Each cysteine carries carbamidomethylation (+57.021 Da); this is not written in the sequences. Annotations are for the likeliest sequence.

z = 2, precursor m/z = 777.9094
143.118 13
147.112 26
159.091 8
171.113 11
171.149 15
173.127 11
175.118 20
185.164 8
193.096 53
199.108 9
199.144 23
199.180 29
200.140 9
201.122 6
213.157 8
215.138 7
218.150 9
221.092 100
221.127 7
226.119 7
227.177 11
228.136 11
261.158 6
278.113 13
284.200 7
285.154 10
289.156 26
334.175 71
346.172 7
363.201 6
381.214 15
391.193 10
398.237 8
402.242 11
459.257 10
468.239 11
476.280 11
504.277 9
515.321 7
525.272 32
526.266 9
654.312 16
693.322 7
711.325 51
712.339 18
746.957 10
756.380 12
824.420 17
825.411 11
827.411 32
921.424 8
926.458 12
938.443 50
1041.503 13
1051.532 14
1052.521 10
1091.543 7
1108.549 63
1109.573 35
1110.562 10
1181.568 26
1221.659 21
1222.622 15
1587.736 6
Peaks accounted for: 147.112 -> y1, 218.150 -> y2, 381.214 -> y3, 468.239 -> y4, 525.272 -> y5, 654.312 -> y6, 711.325 -> y7, 824.420 -> y8, 938.443 -> y9, 1051.532 -> y10, 526.266 -> y10^2, 1108.549 -> y11, 1221.659 -> y12, 221.092 -> b2, 334.175 -> b3, 504.277 -> b5, 200.140 -> y2-18, 201.122 -> y2-17, 363.201 -> y3-18, 693.322 -> y7-18, 921.424 -> y9-17, 1091.543 -> y11-17, 193.096 -> a2, 143.118 -> int LG-28, 171.113 -> int LG, 285.154 -> int GIN, 398.237 -> int LGIN
Sequence: GYLLGINLGEGSYAK
Est. probability: 0.99
Also possible: none found
Elemental formula: C71H111N17O22
Monoisotopic mass: 1553.8090 Da
Precursor error: -3.0 ppm
Explained intensity: 57%
Backbone bonds with an ion: 13 of 14
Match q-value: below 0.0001
Measured neutral mass: 1553.804 Da

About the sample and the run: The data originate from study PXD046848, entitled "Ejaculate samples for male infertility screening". The sample material stems from Homo sapiens. Conditions of this sample: material: spermatozoa; clinical group: healthy normozoospermic fertile. Digestion enzyme: trypsin. Mass spectrometer used: Q Exactive HF.